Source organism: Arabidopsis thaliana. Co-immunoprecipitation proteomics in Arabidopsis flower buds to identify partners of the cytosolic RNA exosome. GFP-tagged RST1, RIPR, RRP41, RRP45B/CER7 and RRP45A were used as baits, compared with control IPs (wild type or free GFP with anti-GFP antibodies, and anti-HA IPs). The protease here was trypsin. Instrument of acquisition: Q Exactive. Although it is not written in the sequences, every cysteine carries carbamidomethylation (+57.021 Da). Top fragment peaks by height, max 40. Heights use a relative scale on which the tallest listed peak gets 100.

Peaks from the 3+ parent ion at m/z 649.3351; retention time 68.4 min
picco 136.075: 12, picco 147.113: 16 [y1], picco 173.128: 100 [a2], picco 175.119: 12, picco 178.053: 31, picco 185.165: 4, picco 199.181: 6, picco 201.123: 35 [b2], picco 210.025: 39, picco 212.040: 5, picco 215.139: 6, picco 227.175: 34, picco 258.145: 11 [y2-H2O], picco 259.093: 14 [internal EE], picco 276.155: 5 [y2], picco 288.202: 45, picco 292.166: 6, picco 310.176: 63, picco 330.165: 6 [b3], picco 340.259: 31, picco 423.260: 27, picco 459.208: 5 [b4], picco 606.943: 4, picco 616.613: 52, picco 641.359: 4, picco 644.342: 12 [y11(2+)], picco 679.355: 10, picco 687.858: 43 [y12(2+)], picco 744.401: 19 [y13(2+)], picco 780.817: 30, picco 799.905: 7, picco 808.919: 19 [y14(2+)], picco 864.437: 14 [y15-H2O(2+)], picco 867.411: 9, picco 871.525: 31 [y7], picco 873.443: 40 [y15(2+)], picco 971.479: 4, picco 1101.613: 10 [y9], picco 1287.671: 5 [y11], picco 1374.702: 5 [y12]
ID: SLEELSGETEPEKIKEK (prob. 99%)
Chemical formula: C83H140N20O33
Calculated monoisotopic mass: 1944.9892 Da
Backbone bonds with an ion: 9 of 16
Order not shown by the fragments: S1-L2, G7-E8, T9-E10, P11-K15